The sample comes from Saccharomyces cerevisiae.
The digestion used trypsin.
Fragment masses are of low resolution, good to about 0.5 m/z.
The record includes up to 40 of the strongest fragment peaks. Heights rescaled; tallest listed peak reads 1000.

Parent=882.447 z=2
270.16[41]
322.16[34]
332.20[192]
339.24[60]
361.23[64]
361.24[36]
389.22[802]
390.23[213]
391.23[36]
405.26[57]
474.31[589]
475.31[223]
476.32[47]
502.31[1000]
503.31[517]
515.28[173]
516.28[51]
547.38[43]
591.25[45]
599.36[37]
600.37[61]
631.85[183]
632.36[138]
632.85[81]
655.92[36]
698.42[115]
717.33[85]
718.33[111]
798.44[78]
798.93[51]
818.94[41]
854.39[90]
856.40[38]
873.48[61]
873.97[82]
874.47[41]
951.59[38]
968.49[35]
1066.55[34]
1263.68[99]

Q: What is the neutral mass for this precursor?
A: Subtract 1.00728 from the m/z and multiply the result by 2: 1762.879 Da.

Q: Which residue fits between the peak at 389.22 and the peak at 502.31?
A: For a gap of 113.09, the match is leucine or isoleucine (L/I), with residue mass 113.08.

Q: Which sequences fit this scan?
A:
- PAYGIPVVLHSDHC[Carbamidomethyl]AK - 99%

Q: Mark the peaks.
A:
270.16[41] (unassigned)
322.16[34] (unassigned)
332.20[192] (b3)
339.24[60] (unassigned)
361.23[64] (unassigned)
361.24[36] (unassigned)
389.22[802] (b4)
390.23[213] (b4 isotope)
391.23[36] (unassigned)
405.26[57] (unassigned)
474.31[589] (a5)
475.31[223] (unassigned)
476.32[47] (unassigned)
502.31[1000] (b5)
503.31[517] (unassigned)
515.28[173] (y4)
516.28[51] (y4 isotope)
547.38[43] (unassigned)
591.25[45] (unassigned)
599.36[37] (b6)
600.37[61] (unassigned)
631.85[183] (y11²⁺)
632.36[138] (unassigned)
632.85[81] (unassigned)
655.92[36] (unassigned)
698.42[115] (b7)
717.33[85] (y6)
718.33[111] (unassigned)
798.44[78] (y14²⁺)
798.93[51] (unassigned)
818.94[41] (unassigned)
854.39[90] (y7)
856.40[38] (unassigned)
873.48[61] (precursor-H2O²⁺)
873.97[82] (unassigned)
874.47[41] (unassigned)
951.59[38] (unassigned)
968.49[35] (unassigned)
1066.55[34] (y9)
1263.68[99] (unassigned)

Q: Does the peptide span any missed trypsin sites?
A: Missed cleavages: none.

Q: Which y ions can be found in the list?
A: y4, y6, y7, y9, y11 and y14.